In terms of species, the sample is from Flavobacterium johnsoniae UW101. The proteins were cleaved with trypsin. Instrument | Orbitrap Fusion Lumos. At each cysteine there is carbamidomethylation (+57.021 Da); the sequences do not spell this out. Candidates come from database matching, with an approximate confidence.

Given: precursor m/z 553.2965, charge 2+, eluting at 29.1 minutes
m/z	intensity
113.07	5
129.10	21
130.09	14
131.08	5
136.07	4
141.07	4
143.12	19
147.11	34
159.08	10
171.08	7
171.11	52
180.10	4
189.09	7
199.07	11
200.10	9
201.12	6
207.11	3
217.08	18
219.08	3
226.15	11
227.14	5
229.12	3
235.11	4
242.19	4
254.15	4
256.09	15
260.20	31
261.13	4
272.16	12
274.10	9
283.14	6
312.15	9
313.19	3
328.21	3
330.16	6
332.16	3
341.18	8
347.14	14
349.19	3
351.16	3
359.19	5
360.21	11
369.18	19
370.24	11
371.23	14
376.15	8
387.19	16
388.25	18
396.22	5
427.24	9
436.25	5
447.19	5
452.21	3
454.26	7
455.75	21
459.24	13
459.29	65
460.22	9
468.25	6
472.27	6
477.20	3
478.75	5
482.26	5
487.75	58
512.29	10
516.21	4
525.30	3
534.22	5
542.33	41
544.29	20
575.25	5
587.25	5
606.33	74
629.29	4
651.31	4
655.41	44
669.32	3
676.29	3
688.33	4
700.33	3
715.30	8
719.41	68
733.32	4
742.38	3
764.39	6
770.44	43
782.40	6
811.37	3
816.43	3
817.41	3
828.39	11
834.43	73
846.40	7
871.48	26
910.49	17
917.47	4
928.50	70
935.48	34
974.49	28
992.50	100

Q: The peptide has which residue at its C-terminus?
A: Lysine, written K.

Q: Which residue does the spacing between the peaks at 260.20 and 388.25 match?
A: The gap amounts to 128.05; the matching residue is glutamine (Q) at residue mass 128.06.

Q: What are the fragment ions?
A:
mz,ion
147.11,y1
260.20,y2
388.25,y3
459.29,y4
606.33,y5
719.41,y6
360.21,y6++
834.43,y7
935.48,y8
468.25,y8++
992.50,y9
171.11,b2
272.16,b3
387.19,b4
846.40,b8
129.10,y1-H2O
130.09,y1-NH3
242.19,y2-H2O
370.24,y3-H2O
371.23,y3-NH3
542.33,y5-CH4SO
655.41,y6-CH4SO
328.21,y6-CH4SO++
770.44,y7-CH4SO
816.43,y7-H2O
817.41,y7-NH3
871.48,y8-CH4SO
917.47,y8-H2O
436.25,y8-CH4SO++
459.24,y8-H2O++
928.50,y9-CH4SO
974.49,y9-H2O
487.75,y9-H2O++
254.15,b3-H2O
369.18,b4-H2O
482.26,b5-H2O
629.29,b6-H2O
700.33,b7-H2O
782.40,b8-CH4SO
828.39,b8-H2O
143.12,a2
359.19,a4
544.29,precursor-H2O++
131.08,internal GT-CO
141.07,internal GT-H2O
159.08,internal GT
189.09,internal TD-CO
199.07,internal TD-H2O
200.10,internal AQ
201.12,internal DL-CO
217.08,internal TD
219.08,internal M[+15.9949]A
229.12,internal DL
256.09,internal GTD-H2O
261.13,internal LM[+15.9949]
274.10,internal GTD
312.15,internal TDL-H2O
313.19,internal AQL
330.16,internal TDL
332.16,internal LM[+15.9949]A
347.14,internal M[+15.9949]AQ
376.15,internal DLM[+15.9949]
447.19,internal DLM[+15.9949]A
460.22,internal LM[+15.9949]AQ
477.20,internal TDLM[+15.9949]

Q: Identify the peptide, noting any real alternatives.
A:
#1 LGTDLM[+15.9949]AQLK [99%]

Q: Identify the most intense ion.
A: m/z 992.50 is assigned as y9, that is, the last 9 residues (GTDLMAQLK), charge 1+.

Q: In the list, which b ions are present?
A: b2, b3, b4 and b8.